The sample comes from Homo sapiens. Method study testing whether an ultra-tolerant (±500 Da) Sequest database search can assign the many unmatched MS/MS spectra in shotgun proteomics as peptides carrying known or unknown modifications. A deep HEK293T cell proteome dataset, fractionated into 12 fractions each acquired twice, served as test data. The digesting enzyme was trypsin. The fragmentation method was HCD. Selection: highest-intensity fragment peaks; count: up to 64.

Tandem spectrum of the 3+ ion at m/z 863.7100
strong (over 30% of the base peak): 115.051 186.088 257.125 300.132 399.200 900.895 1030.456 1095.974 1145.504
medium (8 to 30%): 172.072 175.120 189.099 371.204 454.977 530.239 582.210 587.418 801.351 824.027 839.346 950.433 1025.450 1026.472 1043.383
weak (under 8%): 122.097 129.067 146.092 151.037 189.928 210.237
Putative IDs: {"(carb)-AGQVMC(cam)VAQGSGHTHSVGTVC(cam)C(cam)SR": "99%"}
Elemental formula: C100H165N37O36S4; Precursor mass error: -0.7 ppm; Explained intensity: 85%; Backbone bonds with an ion: 12 of 23; Taxon: Homo sapiens; Measured neutral mass: 2588.108 Da
Ions assigned:
mz,ion
175.120,y1
582.210,y4
839.346,y7
1025.450,y9
801.351,y15^2+
900.895,y17^2+
950.433,y18^2+
1030.456,y19^2+
1095.974,y20^2+
1145.504,y21^2+
115.051,b1
172.072,b2
300.132,b3
399.200,b4
530.239,b5
371.204,a4
186.088,int. GQ
257.125,int. AQG